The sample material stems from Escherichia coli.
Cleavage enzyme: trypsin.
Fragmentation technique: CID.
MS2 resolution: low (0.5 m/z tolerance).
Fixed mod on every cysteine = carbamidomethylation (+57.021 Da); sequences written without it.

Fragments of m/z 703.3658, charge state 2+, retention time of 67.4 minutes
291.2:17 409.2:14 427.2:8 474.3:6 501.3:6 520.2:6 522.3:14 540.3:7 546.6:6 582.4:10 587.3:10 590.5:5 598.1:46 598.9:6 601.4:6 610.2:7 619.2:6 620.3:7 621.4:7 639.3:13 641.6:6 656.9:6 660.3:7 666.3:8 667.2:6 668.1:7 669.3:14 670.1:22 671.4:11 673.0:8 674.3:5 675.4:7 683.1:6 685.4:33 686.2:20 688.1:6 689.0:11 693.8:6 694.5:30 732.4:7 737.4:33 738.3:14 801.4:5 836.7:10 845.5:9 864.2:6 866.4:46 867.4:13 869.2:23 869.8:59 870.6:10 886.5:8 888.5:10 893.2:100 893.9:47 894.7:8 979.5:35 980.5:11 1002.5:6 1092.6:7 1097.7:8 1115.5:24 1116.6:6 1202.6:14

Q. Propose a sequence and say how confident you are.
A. ELALLEGM[Oxidation]EISGK
Estimated confidence: 99%
Close rivals: none in contention

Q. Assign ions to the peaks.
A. 291.2 y3, 737.4 y7, 866.4 y8, 979.5 y9, 1092.6 y10, 582.4 y11++, 427.2 b4, 540.3 b5, 669.3 b6, 1002.5 b9, 1115.5 b10, 1202.6 b11, 409.2 b4-H2O, 522.3 b5-H2O, 1097.7 b10-H2O, 694.5 prec-H2O++, 738.3 y7 isotope, 867.4 y8 isotope, 980.5 y9 isotope, 1116.6 b10 isotope

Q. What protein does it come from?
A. Protein YdgA (ydgA, P77804), residues 250 to 262.

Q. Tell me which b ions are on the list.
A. b4, b5, b6, b9, b10 and b11.

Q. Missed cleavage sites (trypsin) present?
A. None.

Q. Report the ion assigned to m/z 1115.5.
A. m/z 1115.5 is identified as b10, representing the first 10 residues (ELALLEGMEI), charge 1+.